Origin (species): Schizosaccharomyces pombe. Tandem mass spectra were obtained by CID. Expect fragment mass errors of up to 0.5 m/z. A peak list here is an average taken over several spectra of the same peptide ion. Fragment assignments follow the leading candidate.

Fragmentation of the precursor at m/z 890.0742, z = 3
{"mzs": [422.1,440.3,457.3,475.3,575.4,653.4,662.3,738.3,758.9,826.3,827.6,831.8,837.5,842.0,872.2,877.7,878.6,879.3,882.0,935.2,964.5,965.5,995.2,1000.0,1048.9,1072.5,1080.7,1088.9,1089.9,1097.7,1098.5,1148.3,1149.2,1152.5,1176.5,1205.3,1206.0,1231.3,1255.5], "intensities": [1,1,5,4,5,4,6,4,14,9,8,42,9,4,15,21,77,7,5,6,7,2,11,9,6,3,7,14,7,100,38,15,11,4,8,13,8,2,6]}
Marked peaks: b5 at 475.3; y5 at 575.4; b7-H2O at 653.4; y6 at 662.3; y14²⁺ at 758.9; y15²⁺ at 827.6; y23³⁺ at 837.5; y16²⁺ or y8 at 877.7; y17²⁺ at 935.2; y9 at 964.5; y9+i at 965.5; b19-H2O²⁺ at 995.2; y19²⁺ at 1048.9; y20²⁺ at 1097.7; y21²⁺ at 1148.3; b11 at 1152.5; y11 at 1176.5; y22²⁺ at 1205.3; y23²⁺ at 1255.5
Rank 1: SATNTPVENTHPENPDSNTSTPTTR
Estimated confidence: secure, 99%
Modified residues: none
Chemical formula: C107H170N34O46
Calculated mass: 2667.2008 Da
Intensity explained: 48%
Bonds covered: 12 of 24
Source protein: Uncharacterized RING finger protein C2A9.04c (SPBC2A9.04c, Q9Y7K6)
Protein's organism: Schizosaccharomyces pombe
Stretches of unproven order: S1-A2, V7-E8, N9-T10, P12-N14, P15-D16, S17-T19, T21-R25